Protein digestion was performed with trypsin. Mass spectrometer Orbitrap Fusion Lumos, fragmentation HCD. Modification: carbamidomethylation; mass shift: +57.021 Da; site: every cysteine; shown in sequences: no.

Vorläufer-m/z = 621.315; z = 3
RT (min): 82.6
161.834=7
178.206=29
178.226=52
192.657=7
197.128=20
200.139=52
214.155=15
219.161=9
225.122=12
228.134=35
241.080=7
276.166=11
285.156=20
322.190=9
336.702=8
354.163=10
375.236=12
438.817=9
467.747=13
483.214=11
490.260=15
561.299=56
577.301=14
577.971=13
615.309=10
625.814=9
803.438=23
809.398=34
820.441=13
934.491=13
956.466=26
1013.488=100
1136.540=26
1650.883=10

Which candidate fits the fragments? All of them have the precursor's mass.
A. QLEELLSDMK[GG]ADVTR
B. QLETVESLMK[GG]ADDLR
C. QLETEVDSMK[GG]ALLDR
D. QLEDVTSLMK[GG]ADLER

The answer is A, QLEELLSDMK[GG]ADVTR. For the b and y ions, the match counts are 8 for A, 0 for B, 0 for C and 0 for D.

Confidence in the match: confident, 99%
Identified fragments: y2 (276.166), y3 (375.236), y4 (490.260), y5 (561.299), y6 (803.438), y7 (934.491), y7²⁺ (467.747), y9 (1136.540), b2-NH3 (225.122), b3-NH3 (354.163), b4-NH3 (483.214), a2 (214.155), p-H2O³⁺ (615.309)
Looks chimeric with: NLGFGMGIEFR/2 at m/z 620.81, with b2 (228.134), b3 (285.156), y2 (322.190), y7 (809.398), y8 (956.466), y9 (1013.488)